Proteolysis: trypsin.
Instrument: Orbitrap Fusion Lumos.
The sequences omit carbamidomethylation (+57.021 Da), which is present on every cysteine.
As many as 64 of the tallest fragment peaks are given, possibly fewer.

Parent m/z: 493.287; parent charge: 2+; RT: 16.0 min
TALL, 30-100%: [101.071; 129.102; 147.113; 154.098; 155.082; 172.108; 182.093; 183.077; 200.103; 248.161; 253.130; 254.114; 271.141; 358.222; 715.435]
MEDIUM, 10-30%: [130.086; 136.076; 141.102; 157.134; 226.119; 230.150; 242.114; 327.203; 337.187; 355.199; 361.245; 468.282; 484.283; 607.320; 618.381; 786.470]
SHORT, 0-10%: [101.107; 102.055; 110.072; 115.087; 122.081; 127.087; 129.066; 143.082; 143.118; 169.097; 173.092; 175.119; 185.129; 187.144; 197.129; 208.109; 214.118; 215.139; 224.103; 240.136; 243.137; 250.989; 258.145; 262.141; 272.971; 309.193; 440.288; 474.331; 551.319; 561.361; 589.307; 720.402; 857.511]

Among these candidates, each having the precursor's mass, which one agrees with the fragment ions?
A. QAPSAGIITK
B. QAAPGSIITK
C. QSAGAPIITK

B fits best. b and y ions with a match: 7 for A, 12 for B and 5 for C.

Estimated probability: 0.99
Peak annotations: b2 200.10; b2-H2O 182.09; y2 248.16; a2 172.11; y7 715.44; y1 147.11; int PG 155.08; b3 271.14; b3-H2O 253.13; y1-H2O 129.10; y7++ 358.22; b3-NH3 254.11; b2-NH3 183.08; a1 101.07; y1-NH3 130.09; y8 786.47; y6 618.38; prec-H2O++ 484.28; y3 361.25; int PGSI 355.20; int APG 226.12; y2-H2O 230.15; int PGSII 468.28; int PGS 242.11; b7-H2O 607.32; int AP-CO 141.10; int IT 215.14; int AP 169.10; int PGS-H2O 224.10; int PG-CO 127.09; b8-H2O 720.40; int IT-CO 187.14; y5 561.36; y4 474.33; y9 857.51; int GSI 258.15; int AAP 240.14; int AA 143.08; int IT-H2O 197.13; imm K 101.11; int AA-CO 115.09